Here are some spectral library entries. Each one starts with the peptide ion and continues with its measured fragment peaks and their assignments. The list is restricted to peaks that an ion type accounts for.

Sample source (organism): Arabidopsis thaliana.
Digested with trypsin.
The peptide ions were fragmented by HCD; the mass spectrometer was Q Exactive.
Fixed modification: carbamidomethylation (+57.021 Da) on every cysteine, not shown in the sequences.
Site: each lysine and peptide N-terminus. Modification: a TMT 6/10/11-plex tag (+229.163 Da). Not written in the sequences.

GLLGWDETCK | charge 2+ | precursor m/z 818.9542
[230.174, 999] tag ion
[400.282, 402] b2
[287.195, 293] b1
[376.281, 272] y1
[372.287, 203] a2
[513.366, 194] b3
[872.499, 176] b6 iso1
[871.499, 175] b6
[766.406, 112] y4
[259.200, 95] a1
[536.312, 92] y2
[570.392, 91] b4
[637.359, 79] y3
[485.376, 69] a3
[638.370, 60] y3 iso1
[882.435, 54] y5 iso1
[881.435, 53] y5
Match confidence: near certain

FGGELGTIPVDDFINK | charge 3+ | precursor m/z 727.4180
[230.174, 999] tag ion
[490.328, 692] y2
[120.083, 615] F immonium
[376.283, 548] y1
[620.334, 444] b4
[891.495, 421] b7
[873.483, 410] b7-18
[790.444, 311] b6
[603.412, 293] y3
[427.195, 236] internal-PVDD
[312.162, 197] internal-PVD
[1177.676, 195] y8 iso1
[865.509, 173] y5
[1004.584, 171] b8
[863.501, 161] a7
[1176.668, 140] y8
[980.538, 115] y6
[592.345, 100] a4
[750.482, 96] y4
[377.292, 93] y1 iso1
Match confidence: near certain

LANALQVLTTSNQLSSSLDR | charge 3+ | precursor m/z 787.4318
[599.368, 999] b4
[840.512, 687] b6
[712.453, 619] b5
[230.169, 590] tag ion
[175.119, 420] y1
[664.327, 334] y6
[939.586, 295] b7
[1207.587, 221] y11
[777.408, 219] y7
[528.333, 213] b3
[1106.532, 186] y10
[577.288, 169] y5
[242.149, 140] internal-LQ
[1052.647, 134] b8
[414.292, 116] b2
Match confidence: near certain

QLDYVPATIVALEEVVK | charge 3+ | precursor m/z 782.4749
[848.480, 999] b5
[252.137, 457] internal-PAT-18
[376.281, 426] y1
[475.350, 393] y2
[1099.617, 266] b8-18
[749.414, 229] b4
[703.466, 199] y4
[270.148, 177] internal-PAT
[574.421, 173] y3
[586.344, 152] b3
[832.509, 128] y5
[945.589, 112] y6
[1117.638, 92] b8
[230.174, 89] tag ion
[169.099, 80] internal-PA
[704.461, 65] y4 iso1
[1100.598, 63] b8-17
[820.495, 59] a5
[1118.626, 56] b8 iso1
[215.143, 46] internal-TI
[243.137, 44] internal-LE
[553.349, 39] internal-PATIVA
[259.097, 33] internal-EE
Match confidence: near certain

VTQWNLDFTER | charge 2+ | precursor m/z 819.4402
[230.173, 999] tag ion
[552.285, 698] y4
[175.121, 580] y1
[301.248, 386] a1
[329.243, 374] b1
[558.353, 323] b3
[1086.594, 280] b7
[1309.638, 233] y10
[858.476, 216] b5
[159.094, 199] W immonium
[120.082, 190] F immonium
[430.294, 185] b2
[744.436, 157] b4
[1080.531, 124] y8
[894.445, 94] y7
[530.357, 89] a3
[230.117, 89] internal-TQ
[158.095, 86] y1-17
[112.088, 79] R-17 immonium
[810.931, 74] precursor-17^2+
[1208.573, 72] y9
[971.562, 67] b6
[1464.724, 66] b10 iso1
[231.101, 66] internal-TE
[535.266, 66] y4-17
[287.139, 62] y2-17
[667.313, 62] y5
[1463.737, 57] b10
[388.187, 56] y3-17
[780.392, 52] y6
[1465.749, 49] b10 iso2
[716.437, 49] a4
[304.165, 49] y2
[810.432, 49] precursor-18^2+
[650.291, 45] y5-17
[301.133, 45] internal-WN
Match confidence: near certain